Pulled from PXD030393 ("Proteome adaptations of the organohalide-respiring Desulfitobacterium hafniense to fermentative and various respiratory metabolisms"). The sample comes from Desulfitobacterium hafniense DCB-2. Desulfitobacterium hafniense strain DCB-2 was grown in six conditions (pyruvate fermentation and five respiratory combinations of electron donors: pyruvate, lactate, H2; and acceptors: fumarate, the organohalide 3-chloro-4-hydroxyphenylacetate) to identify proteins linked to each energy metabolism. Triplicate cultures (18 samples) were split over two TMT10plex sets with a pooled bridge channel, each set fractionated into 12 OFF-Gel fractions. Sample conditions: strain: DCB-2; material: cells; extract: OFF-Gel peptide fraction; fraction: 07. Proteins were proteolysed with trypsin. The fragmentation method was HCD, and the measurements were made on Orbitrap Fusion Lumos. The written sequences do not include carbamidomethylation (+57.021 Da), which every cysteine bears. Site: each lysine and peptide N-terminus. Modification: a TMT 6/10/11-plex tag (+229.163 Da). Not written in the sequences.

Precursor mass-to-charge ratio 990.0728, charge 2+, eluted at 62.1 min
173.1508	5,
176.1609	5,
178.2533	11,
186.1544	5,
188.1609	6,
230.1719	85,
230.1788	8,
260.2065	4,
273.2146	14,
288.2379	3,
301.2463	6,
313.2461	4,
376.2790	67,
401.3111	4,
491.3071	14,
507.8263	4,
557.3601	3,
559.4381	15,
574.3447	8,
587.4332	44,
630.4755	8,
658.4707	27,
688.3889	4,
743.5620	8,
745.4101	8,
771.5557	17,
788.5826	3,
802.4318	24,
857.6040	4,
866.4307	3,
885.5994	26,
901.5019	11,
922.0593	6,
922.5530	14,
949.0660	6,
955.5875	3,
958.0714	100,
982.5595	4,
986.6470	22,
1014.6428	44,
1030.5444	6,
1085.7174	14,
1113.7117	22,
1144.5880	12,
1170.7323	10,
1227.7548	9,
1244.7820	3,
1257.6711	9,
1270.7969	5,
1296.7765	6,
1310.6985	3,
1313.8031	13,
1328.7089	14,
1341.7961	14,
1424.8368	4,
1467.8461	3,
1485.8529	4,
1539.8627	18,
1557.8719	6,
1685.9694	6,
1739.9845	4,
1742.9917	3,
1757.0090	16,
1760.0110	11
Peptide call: KALNEVGGNM(+15.99)DK
Estimated confidence: 99%
Next best: none
Calculated monoisotopic mass: 1978.1126 Da; Precursor error: +9.3 ppm; Backbone bonds with an ion: 11 of 11; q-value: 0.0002; Organism: Desulfitobacterium hafniense; Order not fixed by the main ion series: none
Interpreted peaks: 958.0714 is parent-CH4SO^2 | 230.1719 is whole tag | 376.2790 is y1 | 1014.6428 is b5 | 587.4332 is b1 | 658.4707 is b2 | 885.5994 is b4 | 802.4318 is b11^2 | 986.6470 is a5 | 1113.7117 is b6 | 1539.8627 is b11-CH4SO | 771.5557 is b3 | 559.4381 is a1 | 1085.7174 is a6 | 491.3071 is y2 | 1341.7961 is b9 | 1328.7089 is y11-CH4SO | 1313.8031 is a9 | 1144.5880 is y9-CH4SO | 901.5019 is y7-CH4SO | 1170.7323 is b7 | 1257.6711 is y10-CH4SO | 1227.7548 is b8 | 743.5620 is a3 | 745.4101 is y5-CH4SO | 574.3447 is y3-CH4SO | 630.4755 is a2 | 1030.5444 is y8-CH4SO | 857.6040 is a4 | 1424.8368 is b10-CH4SO | 688.3889 is y4-CH4SO | 557.3601 is b6^2 | 866.4307 is y6